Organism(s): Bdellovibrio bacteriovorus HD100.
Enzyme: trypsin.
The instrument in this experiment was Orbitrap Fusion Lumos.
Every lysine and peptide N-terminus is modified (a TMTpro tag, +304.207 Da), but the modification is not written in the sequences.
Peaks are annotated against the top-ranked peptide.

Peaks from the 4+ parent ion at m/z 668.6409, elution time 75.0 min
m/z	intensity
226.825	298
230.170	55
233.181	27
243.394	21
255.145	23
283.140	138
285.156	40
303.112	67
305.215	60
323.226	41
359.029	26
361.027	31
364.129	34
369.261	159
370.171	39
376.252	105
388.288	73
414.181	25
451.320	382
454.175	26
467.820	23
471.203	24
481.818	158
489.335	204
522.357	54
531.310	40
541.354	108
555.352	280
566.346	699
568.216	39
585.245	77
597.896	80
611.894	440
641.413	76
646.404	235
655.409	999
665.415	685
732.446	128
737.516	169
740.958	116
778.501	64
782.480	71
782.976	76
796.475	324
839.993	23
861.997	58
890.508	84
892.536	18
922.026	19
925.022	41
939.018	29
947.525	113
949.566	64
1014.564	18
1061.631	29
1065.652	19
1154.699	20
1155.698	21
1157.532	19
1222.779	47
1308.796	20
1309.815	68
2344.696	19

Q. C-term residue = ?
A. Lysine, i.e. K.

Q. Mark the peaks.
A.
- 451.320: y(1)
- 566.346: y(2)
- 665.415: y(3)
- 778.501: y(4)
- 892.536: y(5)
- 949.566: y(6)
- 737.516: b(1)
- 369.261: b(1)^2+
- 481.818: b(3)^2+
- 555.352: b(4)^2+
- 1222.779: b(5)
- 611.894: b(5)^2+
- 1309.815: b(6)
- 655.409: b(6)^2+
- 732.446: b(8)^2+
- 796.475: b(9)^2+
- 861.997: b(10)^2+
- 890.508: b(11)^2+
- 947.525: b(12)^2+
- 646.404: b(6)-H2O^2+
- 939.018: b(12)-NH3^2+
- 283.140: PGQ internal
- 285.156: GNI internal
- 303.112: MGN internal
- 370.171: SPGQ internal
- 414.181: PGQM internal
- 471.203: PGQMG internal
- 585.245: PGQMGN internal
- 305.215: intact tag

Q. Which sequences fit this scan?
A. KPQFLSPGQMGNIVDK [0.99]